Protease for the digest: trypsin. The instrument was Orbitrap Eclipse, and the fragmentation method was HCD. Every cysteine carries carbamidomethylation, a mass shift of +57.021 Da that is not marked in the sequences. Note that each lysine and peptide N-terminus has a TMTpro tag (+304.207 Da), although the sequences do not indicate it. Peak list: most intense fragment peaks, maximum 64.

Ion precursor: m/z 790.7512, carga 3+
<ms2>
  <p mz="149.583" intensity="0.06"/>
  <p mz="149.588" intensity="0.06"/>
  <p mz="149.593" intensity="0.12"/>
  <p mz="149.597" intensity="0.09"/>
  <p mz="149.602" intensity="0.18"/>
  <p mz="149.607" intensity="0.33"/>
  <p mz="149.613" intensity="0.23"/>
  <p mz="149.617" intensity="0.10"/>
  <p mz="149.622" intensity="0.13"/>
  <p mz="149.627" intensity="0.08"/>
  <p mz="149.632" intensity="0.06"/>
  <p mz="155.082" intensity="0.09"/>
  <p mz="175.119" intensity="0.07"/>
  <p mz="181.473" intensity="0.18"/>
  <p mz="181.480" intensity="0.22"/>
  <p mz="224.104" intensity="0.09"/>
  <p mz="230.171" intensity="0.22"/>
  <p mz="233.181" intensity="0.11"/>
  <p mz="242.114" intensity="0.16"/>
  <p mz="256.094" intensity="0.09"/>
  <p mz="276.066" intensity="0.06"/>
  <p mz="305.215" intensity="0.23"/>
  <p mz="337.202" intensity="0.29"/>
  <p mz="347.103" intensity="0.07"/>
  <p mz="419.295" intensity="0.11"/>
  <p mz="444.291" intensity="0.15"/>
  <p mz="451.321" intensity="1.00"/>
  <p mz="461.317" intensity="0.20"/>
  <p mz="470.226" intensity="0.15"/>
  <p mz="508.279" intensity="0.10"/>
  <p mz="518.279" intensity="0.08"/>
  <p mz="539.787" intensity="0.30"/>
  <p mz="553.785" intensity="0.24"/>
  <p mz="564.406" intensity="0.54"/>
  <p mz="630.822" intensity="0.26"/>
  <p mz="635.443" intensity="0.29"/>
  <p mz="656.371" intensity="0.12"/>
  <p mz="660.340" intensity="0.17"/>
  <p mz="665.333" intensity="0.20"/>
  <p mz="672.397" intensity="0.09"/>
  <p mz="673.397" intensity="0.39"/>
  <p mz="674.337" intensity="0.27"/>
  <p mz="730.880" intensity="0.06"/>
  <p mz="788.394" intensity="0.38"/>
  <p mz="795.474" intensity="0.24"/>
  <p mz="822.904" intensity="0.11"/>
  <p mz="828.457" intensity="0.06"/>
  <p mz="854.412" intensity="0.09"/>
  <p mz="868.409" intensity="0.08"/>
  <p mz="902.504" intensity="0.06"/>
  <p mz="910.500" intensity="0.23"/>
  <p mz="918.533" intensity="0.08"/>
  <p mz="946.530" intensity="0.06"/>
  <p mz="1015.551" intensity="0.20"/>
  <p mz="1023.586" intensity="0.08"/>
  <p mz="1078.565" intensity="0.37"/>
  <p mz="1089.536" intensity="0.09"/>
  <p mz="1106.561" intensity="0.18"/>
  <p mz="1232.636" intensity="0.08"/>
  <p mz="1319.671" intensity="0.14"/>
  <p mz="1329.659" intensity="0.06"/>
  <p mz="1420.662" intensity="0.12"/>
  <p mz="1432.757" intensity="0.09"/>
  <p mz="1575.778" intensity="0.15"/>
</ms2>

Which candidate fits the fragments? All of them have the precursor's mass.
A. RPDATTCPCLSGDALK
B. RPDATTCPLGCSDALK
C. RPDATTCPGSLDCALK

C fits best.

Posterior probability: 99%
Interpreted peaks: 155.082 (internal PG); 224.104 (internal PGS-H2O); 242.114 (internal PGS); 276.066 (internal DC); 305.215 (cleaved tag); 337.202 (b(3) 2+); 347.103 (internal DCA); 451.321 (y(1)); 461.317 (b(1)); 470.226 (internal PGSLD); 553.785 (b(7) 2+); 564.406 (y(2)); 630.822 (b(9) 2+); 635.443 (y(3)); 656.371 (b(3)-NH3); 665.333 (b(10)-H2O 2+); 673.397 (b(3)); 674.337 (b(10) 2+); 730.880 (b(11) 2+); 788.394 (b(12) 2+); 795.474 (y(4)); 828.457 (b(5)-NH3); 868.409 (b(13) 2+); 910.500 (y(5)); 918.533 (a(6)); 946.530 (b(6)); 1023.586 (y(6)); 1078.565 (a(7)); 1089.536 (b(7)-NH3); 1106.561 (b(7)); 1329.659 (b(10)-H2O); 1575.778 (b(12))